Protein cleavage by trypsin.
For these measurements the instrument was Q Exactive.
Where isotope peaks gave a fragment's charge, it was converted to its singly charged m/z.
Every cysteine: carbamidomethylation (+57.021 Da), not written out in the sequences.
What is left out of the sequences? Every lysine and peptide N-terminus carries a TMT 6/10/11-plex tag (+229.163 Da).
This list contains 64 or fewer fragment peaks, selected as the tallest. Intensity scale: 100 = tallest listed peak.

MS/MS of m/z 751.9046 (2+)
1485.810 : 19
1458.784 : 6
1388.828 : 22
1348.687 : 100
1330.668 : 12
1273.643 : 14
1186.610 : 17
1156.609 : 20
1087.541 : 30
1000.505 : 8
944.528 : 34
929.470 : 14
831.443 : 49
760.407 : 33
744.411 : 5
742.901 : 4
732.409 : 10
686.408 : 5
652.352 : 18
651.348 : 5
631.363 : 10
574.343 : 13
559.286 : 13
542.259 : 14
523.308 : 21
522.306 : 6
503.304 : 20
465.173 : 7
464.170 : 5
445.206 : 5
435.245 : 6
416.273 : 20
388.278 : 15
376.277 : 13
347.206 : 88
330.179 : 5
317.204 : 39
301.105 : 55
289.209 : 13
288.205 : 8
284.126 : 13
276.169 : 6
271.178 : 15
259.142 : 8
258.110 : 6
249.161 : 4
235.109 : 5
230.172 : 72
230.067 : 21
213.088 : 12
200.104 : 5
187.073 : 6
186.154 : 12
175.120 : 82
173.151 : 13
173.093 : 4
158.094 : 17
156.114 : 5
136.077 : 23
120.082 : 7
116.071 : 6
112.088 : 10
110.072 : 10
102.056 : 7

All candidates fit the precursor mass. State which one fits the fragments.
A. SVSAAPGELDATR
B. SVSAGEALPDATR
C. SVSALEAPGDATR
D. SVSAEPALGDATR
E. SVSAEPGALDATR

The answer is B. b and y ions with a match: 12 for A, 17 for B, 12 for C, 12 for D and 12 for E.

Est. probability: 99%
Annotation: y1 at 175.120, y2 at 276.169, y3 at 347.206, y5 at 559.286, y9 at 929.470, y10 at 1000.505, y11 at 1087.541, y12 at 1186.610, b1 at 317.204, b2 at 416.273, b3 at 503.304, b4 at 574.343, b5 at 631.363, b6 at 760.407, b7 at 831.443, b8 at 944.528, b10 at 1156.609, y1-NH3 at 158.094, y2-NH3 at 259.142, y3-NH3 at 330.179, y4-NH3 at 445.206, y5-NH3 at 542.259, a1 at 289.209, a2 at 388.278, a6 at 732.409, precursor-H2O(2+) at 742.901, internal-AT at 173.093, internal-GE at 187.073, internal-PD at 213.088, internal-AGE at 258.110, internal-PDA at 284.126, immonium E at 102.056, immonium R-NH3 at 112.088, tag ion at 230.172